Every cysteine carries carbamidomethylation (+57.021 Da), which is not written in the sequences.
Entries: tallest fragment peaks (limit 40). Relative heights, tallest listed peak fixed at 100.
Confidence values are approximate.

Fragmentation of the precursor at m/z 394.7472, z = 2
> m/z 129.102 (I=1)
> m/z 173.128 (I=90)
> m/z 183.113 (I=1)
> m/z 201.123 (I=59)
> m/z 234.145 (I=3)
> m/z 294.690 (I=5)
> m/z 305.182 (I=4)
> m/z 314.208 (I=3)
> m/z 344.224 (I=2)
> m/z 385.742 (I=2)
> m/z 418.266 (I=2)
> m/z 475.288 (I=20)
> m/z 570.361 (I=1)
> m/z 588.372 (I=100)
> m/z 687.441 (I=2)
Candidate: TVLGIASK
Estimated confidence: very high, 99%
Modified residues: none | Molecular formula: C35H65N9O11 | Precursor error: -0.6 ppm | Matched intensity: 100% | Bond coverage: 6 of 7 | Order not fixed by the main ion series: S7-K8
Identified fragments:
y1-H2O 129.102
a2 173.128
b2-H2O 183.113
b2 201.123
y2 234.145
y6++ 294.690
y3 305.182
b3 314.208
y7++ 344.224
p-H2O++ 385.742
y4 418.266
y5 475.288
y6-H2O 570.361
y6 588.372
y7 687.441

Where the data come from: Recorded for this sample: run type: standard. Fragmentation was carried out by HCD. Material: synthetic peptides.